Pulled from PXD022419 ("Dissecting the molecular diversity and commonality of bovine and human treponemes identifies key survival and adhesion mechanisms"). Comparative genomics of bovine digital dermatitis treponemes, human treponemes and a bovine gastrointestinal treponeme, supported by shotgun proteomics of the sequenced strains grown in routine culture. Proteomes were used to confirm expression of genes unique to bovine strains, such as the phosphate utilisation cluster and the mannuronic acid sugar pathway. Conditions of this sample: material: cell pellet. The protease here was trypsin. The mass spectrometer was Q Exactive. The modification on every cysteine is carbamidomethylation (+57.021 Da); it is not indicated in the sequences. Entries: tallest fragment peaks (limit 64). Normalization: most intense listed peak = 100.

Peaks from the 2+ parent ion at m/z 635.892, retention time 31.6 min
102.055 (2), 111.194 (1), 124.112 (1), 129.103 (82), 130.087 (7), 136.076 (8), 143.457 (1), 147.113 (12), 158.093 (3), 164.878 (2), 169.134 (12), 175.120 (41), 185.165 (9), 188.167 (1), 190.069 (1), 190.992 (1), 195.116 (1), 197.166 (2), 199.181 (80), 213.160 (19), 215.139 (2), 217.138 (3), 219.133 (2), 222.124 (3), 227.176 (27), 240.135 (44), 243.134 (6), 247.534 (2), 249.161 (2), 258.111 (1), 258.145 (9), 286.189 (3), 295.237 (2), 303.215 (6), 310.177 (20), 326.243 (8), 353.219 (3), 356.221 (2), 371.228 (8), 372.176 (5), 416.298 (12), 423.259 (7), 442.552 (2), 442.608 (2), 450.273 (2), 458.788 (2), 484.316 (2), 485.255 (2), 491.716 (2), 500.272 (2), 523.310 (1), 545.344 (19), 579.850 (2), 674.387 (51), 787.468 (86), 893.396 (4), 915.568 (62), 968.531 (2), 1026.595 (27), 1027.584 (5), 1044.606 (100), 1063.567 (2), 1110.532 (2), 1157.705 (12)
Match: LIEKIEEIKR (confident)
Modified residues: none; Formula: C57H103N15O17; Theoretical neutral mass: 1269.7656 Da; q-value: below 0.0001; Stretches of unproven order: none
Annotation: 175.120 y1, 303.215 y2, 416.298 y3, 545.344 y4, 674.387 y5, 787.468 y6, 915.568 y7, 1044.606 y8, 1157.705 y9, 227.176 b2, 356.221 b3, 484.316 b4, 158.093 y1-NH3, 286.189 y2-NH3, 1026.595 y8-H2O, 1027.584 y8-NH3, 199.181 a2, 215.139 int(IE-CO), 240.135 int(EK-H2O), 243.134 int(IE), 258.145 int(EK), 353.219 int(IEK-H2O), 371.228 int(IEK), 372.176 int(IEE), 500.272 int(EKIE), 102.055 imm E